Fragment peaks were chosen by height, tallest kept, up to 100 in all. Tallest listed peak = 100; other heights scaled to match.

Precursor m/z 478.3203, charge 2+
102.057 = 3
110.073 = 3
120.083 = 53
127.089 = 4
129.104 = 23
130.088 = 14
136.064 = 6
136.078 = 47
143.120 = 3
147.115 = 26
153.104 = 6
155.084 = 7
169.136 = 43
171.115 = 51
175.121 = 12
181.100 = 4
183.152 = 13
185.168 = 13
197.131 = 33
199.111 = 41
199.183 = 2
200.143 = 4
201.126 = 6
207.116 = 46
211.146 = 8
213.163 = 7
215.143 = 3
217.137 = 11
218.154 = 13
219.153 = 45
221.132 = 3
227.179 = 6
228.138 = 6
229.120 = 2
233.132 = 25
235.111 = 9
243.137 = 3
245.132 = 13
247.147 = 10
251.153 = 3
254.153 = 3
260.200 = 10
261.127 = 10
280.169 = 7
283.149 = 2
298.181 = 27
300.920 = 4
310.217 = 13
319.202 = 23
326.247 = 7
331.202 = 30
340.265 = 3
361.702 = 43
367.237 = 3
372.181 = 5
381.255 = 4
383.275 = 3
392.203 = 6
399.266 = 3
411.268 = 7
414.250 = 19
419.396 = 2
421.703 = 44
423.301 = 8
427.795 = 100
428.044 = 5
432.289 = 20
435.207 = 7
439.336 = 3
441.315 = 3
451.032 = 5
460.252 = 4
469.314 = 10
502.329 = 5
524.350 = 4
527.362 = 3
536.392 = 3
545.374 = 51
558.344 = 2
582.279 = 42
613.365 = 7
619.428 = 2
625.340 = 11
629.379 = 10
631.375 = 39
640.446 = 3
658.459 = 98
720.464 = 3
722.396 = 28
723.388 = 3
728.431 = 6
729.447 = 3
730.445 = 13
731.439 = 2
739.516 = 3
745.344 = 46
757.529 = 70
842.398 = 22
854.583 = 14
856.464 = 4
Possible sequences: {"TPVILLTAK": 0.99}
Mods: none; Molecular formula: C45H82N10O12; Precursor error: +15.3 ppm; Share of listed intensity explained: 42%; Measured neutral mass: 954.626 Da
Assigned peaks: 129.10 (y1-H2O); 130.09 (y1-NH3); 147.12 (y1); 171.12 (a2); 181.10 (b2-H2O); 199.11 (b2); 200.14 (y2-H2O); 201.13 (y2-NH3); 218.15 (y2); 280.17 (b3-H2O); 298.18 (b3); 310.22 (int PVI); 319.20 (y3); 326.25 (int VIL); 340.27 (int ILL); 399.27 (int LLTA); 411.27 (b4); 423.30 (int PVIL); 427.80 (y8^2+); 432.29 (y4); 439.34 (int VILL); 441.32 (int ILLT); 469.31 (precursor-H2O^2+); 524.35 (b5); 527.36 (y5-H2O); 536.39 (int PVILL); 545.37 (y5); 619.43 (b6-H2O); 640.45 (y6-H2O); 658.46 (y6); 739.52 (y7-H2O); 757.53 (y7); 854.58 (y8)
Further peaks fit a co-eluting peptide: LPYFMER, charge 2, m/z 478.25; its peaks: 175.12 (y1); 211.15 (b2); 435.21 (y3); 582.28 (y4); 745.34 (y5); 842.40 (y6)

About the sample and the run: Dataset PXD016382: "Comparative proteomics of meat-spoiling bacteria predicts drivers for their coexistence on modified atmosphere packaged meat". Recorded for this sample: material: bacterial cells; medium: meat simulation medium; time: exponential growth phase. The digest was prepared with trypsin. The fragmentation method was HCD, and the measurements were made on Q Exactive HF-X.